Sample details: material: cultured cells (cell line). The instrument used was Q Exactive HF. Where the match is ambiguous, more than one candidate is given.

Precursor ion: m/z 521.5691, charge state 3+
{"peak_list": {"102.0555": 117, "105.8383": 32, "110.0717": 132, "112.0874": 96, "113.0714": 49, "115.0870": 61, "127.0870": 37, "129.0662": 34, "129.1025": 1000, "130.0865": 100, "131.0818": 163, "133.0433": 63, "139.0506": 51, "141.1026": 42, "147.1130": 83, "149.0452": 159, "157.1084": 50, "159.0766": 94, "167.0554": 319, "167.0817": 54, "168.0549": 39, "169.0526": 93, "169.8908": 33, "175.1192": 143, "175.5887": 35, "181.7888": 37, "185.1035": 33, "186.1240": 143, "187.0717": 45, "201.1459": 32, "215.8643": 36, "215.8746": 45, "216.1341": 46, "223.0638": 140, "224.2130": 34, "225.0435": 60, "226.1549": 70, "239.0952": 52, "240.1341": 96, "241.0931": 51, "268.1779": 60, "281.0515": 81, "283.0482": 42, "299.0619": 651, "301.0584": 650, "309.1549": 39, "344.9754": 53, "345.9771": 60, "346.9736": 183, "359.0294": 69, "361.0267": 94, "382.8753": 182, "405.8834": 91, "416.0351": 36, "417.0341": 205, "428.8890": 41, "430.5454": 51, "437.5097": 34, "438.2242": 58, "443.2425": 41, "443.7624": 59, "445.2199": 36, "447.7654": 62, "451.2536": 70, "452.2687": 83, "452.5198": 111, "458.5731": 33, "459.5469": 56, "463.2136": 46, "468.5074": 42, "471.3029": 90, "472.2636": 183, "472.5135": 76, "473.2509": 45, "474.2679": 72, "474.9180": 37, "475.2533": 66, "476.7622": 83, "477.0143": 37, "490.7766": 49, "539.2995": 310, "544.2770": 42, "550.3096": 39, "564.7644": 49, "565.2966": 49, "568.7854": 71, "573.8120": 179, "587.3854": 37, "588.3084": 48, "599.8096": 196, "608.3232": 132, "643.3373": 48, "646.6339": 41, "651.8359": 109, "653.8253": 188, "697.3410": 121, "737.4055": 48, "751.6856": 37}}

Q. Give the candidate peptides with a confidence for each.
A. ASC[Carbamidomethyl]S[Phospho]PSRHEARPK (prob. 99%)

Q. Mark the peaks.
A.
102.0555 → immonium E
110.0717 → immonium H
112.0874 → immonium R-17
129.1025 → y1-18
130.0865 → y1-17
131.0818 → a2
133.0433 → immonium C(cam)
147.1130 → y1
159.0766 → b2
226.1549 → y2-18
471.3029 → y4
490.7766 → y8^2
539.2995 → y9^2
573.8120 → y10-98^2
653.8253 → y11-98^2
697.3410 → y12-98^2
737.4055 → y6

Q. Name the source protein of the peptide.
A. Amyloid-beta A4 precursor protein-binding family A member 2 (APBA2, Q99767), residues 270 to 282.

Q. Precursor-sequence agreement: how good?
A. The mass error is +2.2 ppm, as the calculated m/z is 521.5680.

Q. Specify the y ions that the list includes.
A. y1, y4, y6, y8 and y9.